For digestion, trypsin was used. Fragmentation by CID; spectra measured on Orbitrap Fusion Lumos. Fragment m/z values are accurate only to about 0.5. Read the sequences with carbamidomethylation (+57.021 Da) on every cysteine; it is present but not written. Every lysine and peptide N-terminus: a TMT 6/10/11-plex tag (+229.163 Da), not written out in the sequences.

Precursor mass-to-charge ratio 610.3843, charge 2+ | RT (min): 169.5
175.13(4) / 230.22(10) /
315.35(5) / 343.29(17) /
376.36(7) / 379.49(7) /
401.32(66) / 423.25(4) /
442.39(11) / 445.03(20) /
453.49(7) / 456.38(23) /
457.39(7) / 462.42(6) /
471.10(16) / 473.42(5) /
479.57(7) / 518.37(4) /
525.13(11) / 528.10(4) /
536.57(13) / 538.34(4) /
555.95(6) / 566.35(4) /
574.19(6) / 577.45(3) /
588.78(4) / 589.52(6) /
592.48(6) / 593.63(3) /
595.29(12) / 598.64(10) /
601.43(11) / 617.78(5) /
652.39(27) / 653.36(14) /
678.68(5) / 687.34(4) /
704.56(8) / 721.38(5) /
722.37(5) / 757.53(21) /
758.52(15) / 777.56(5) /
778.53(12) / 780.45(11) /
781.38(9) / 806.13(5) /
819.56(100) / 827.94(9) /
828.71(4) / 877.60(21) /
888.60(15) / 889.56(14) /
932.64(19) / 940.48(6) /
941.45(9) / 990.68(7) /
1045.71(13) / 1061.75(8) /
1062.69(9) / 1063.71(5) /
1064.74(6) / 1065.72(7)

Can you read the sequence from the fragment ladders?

Neutral mass 1218.754 Da (precursor m/z 610.3843, 2+).

From a start of water plus a proton (19.018), the y ions read from the C-terminal end:
y1 175.13: +156.11 = R
y3 401.32: +226.19 = a gap consistent with E + P, or L/I + L/I
y ion 778.53: +377.21 = a gap that this step does not resolve
y ion 877.60: +99.07 = V
Spacing between the final y ion and MH+: 342.16 = L/I with the terminal +229.16

We read the b series from the N-terminus, starting from a proton (1.007):
b1 343.29: +342.28 = L/I with the terminal +229.16
b2 442.39: +99.10 = V
b4 704.56: +262.17 = a gap consistent with D + F, or D + M(+15.99), or M + M, or V + Y
b5 819.56: +115.00 = D
b6 932.64: +113.08 = L/I
b7 1045.71: +113.07 = L/I
Remainder from the last b ion to MH+ minus water: 156.04 = R

Reading, N- to C-terminus: LV[262.17]DLLR (unresolved stretches are given as masses). L stands for leucine or isoleucine, which have the same mass.

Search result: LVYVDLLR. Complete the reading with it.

262.17: YV, 262.132 by calculation
The peptide's calculated mass is 1218.754 Da.

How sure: 0.98
Peak identities:
175.13,y1
315.35,a1
343.29,b1
401.32,y3
442.39,b2
577.45,a3
601.43,p-H2O^2
704.56,b4
778.53,y6
819.56,b5
877.60,y7
932.64,b6
1045.71,b7